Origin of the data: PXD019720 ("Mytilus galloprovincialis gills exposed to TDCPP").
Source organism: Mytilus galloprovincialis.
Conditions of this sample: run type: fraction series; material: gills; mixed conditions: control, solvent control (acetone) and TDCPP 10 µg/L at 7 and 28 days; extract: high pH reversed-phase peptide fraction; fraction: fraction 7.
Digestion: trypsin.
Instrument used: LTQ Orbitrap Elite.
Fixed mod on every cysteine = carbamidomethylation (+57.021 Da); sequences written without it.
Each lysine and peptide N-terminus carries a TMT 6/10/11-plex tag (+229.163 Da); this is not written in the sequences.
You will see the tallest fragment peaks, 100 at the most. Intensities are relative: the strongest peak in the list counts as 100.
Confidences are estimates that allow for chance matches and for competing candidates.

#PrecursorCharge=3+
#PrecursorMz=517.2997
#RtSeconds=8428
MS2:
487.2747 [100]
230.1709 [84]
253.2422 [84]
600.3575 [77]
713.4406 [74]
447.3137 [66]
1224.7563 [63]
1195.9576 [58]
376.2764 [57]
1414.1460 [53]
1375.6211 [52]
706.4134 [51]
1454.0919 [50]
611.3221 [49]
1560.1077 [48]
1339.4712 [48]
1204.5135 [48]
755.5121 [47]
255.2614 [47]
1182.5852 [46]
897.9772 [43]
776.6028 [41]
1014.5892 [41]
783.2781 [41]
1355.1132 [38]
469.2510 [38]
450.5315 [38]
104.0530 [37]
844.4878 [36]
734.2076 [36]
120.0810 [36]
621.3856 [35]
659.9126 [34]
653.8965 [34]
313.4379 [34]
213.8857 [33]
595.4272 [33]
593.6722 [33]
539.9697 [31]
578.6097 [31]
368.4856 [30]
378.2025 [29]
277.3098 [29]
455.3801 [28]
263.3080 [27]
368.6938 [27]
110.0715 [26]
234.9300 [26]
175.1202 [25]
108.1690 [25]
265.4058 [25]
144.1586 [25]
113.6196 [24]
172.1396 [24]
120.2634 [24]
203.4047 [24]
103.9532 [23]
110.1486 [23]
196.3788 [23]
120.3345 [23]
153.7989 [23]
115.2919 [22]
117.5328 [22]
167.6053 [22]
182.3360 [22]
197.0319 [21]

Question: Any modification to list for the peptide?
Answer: None.

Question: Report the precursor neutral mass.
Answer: Subtract 1.00728 from the m/z and multiply the result by 3: 1548.877 Da.

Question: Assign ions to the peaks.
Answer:
104.0530  immonium M
230.1709  intact tag
376.2764  y(1)
447.3137  y(2)
487.2747  b(2)
600.3575  b(3)
706.4134  y(5)
713.4406  b(4)
844.4878  b(5)

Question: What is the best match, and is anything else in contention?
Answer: EQLLMGAMAK
Certainty: confident, 99%

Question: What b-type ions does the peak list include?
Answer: b2, b3, b4 and b5.

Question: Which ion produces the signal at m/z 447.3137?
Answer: The peak at m/z 447.3137 belongs to y(2), i.e. the last 2 residues (AK), charge 1+.

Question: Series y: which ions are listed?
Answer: y1, y2 and y5.

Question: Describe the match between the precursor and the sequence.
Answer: Against the calculated m/z of 517.2997, the error is -0.1 ppm.